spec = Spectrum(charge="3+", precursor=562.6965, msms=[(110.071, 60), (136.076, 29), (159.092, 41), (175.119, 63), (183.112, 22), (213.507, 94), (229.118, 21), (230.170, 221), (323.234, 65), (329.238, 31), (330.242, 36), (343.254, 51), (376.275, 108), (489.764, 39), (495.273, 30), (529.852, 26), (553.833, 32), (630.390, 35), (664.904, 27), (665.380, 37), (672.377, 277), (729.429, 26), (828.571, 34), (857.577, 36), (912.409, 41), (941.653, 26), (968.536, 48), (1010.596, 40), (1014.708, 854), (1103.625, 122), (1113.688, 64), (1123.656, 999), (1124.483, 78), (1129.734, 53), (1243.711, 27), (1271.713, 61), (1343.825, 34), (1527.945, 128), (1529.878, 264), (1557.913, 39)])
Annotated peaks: 230.17 tag ion, 343.25 b1, 376.28 y1, 672.38 b4, 1014.71 y5, 1129.73 y6, 1343.83 y8
Candidates, best first:
1. (tmt)-IVDDPK(tmt)ALK(tmt) (90%)
Mods: a TMT 6/10/11-plex tag on the N-terminus, a TMT 6/10/11-plex tag on K6 and a TMT 6/10/11-plex tag on K9
Formula: C69[13C]12H139N14[15N]3O20
Monoisotopic mass: 1685.0696 Da
Precursor mass error: -1.1 ppm
Explained intensity: 37%
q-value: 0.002
Order not shown by the fragments: V2-D3, P5-L8

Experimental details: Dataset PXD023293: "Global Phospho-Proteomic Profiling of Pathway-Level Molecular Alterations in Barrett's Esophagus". In terms of species, the sample is from Homo sapiens. Conditions of this sample: material: esophageal biopsy; multiplexed: Barrett's esophagus, paired adjacent normal and non-Barrett's control biopsies. Digestion protease: trypsin. Acquisition instrument: Q Exactive HF-X. Note that fragments of known charge are reported as if singly charged.